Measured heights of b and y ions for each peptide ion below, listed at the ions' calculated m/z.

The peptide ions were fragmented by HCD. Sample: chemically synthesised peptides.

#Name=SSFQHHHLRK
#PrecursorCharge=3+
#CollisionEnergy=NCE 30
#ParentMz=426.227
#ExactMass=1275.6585
mass height Ion
175.071 27 b2
277.182 21 y4^2
303.214 7 y2
345.712 26 y5^2
414.241 50 y6^2
416.298 19 y3
478.270 27 y7^2
551.805 100 y8^2
553.357 47 y4
595.320 60 y9^2
690.416 44 y5
827.475 21 y6

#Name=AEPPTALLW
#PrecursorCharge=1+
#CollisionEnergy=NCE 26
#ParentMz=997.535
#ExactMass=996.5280
mass height Ion
201.087 1 b2
205.097 1 y1
298.140 1 b3
318.181 1 y2
395.193 1 b4
431.265 1 y3
496.240 1 b5
502.302 1 y4
567.277 9 b6
680.361 29 b7
700.403 2 y6
793.445 49 b8
797.456 100 y7
926.498 1 y8

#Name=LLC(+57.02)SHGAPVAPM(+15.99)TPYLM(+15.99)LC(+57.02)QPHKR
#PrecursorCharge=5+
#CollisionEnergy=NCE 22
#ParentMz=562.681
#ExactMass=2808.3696
mass height Ion
175.119 2 y1
227.175 14 b2
269.166 1 y4^2
303.214 1 y2
370.181 10 b7^2
387.206 1 b3
413.211 1 y6^2
418.708 8 b8^2
468.242 12 b9^2
469.753 2 y7^2
486.916 55 y11^3
503.761 44 b10^2
520.599 6 y12^3
537.326 2 y4
543.271 7 y8^2
552.287 9 b11^2
599.813 11 y9^2
601.962 49 y14^3
625.641 3 y15^3
625.805 11 b12^2
676.328 6 b13^2
681.344 10 y10^2
691.014 3 y17^3
729.871 100 y11^2
739.356 8 b7
780.395 30 y12^2
853.912 3 y13^2
902.439 4 y14^2
935.477 5 b9
1006.514 14 b10

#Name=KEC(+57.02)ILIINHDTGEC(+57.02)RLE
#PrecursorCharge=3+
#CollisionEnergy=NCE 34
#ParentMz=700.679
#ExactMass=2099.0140
mass height Ion
148.060 10 y1
258.145 15 b2
261.145 5 y2
322.675 2 b5^2
417.246 6 y3
418.175 14 b3
531.260 20 b4
558.741 39 y9^2
561.310 5 b9^2
577.276 42 y4
615.762 16 y10^2
618.824 12 b10^2
644.344 32 b5
669.348 2 b11^2
672.304 15 y11^2
728.846 13 y12^2
757.428 35 b6
762.380 2 b13^2
763.340 38 y6
785.388 15 y13^2
841.930 5 y14^2
864.388 100 y7
870.512 12 b7
921.945 10 y15^2
979.415 68 y8
984.555 10 b8
986.467 7 y16^2
1116.474 23 y9
1230.517 27 y10
1343.601 15 y11

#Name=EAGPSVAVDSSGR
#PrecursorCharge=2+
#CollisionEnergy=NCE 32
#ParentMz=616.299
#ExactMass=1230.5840
mass height Ion
175.119 2 y1
201.087 2 b2
232.140 2 y2
258.108 1 b3
319.172 3 y3
406.204 13 y4
442.193 1 b5
487.749 16 y10^2
516.259 3 y11^2
521.231 24 y5
541.262 1 b6
551.778 1 y12^2
620.300 33 y6
691.337 100 y7
790.405 23 y8
877.437 19 y9
974.490 10 y10
1031.512 12 y11